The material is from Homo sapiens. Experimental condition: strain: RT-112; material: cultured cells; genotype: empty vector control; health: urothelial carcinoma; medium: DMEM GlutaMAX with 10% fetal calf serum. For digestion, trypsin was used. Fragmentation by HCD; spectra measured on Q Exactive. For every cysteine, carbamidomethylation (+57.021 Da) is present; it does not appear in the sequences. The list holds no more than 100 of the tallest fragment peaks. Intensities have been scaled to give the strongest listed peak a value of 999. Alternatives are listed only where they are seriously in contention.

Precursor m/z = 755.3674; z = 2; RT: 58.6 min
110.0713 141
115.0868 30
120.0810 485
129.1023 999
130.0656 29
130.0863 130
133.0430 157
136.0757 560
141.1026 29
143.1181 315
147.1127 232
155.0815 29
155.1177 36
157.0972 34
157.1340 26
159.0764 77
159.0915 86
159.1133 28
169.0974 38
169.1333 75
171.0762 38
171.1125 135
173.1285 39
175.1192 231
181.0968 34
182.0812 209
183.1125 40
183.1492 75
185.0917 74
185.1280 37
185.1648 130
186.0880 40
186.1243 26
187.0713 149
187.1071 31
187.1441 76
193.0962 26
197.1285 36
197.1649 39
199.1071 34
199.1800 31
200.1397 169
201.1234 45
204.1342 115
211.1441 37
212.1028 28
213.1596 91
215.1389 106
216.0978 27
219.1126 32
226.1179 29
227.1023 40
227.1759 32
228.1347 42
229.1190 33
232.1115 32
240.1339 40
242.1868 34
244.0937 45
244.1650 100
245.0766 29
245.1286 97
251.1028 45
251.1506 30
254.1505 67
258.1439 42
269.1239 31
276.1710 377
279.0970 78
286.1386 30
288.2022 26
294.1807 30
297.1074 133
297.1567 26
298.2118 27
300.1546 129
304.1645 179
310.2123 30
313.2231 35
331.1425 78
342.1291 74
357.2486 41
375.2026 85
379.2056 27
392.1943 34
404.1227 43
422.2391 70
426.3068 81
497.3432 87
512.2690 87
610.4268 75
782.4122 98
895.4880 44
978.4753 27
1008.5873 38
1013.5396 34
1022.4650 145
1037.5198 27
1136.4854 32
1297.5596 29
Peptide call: KALLAICAGDAEDY 0.99
Calculated monoisotopic mass: 1508.7181 Da; Precursor mass error: +1.4 ppm; Matched intensity: 19%; Protein match: Annexin A10 (ANXA10, Q9UJ72); Protein positions: 311-324
Labelled peaks: 133.0430 [C(cam) immonium]; 136.0757 [Y immonium]; 182.0812 [y_1]; 183.1125 [b_2-NH3]; 200.1397 [b_2]; 279.0970 [y_2-H2O]; 297.1074 [y_2]; 313.2231 [b_3]; 426.3068 [b_4]; 497.3432 [b_5]; 610.4268 [b_6]; 1013.5396 [b_10]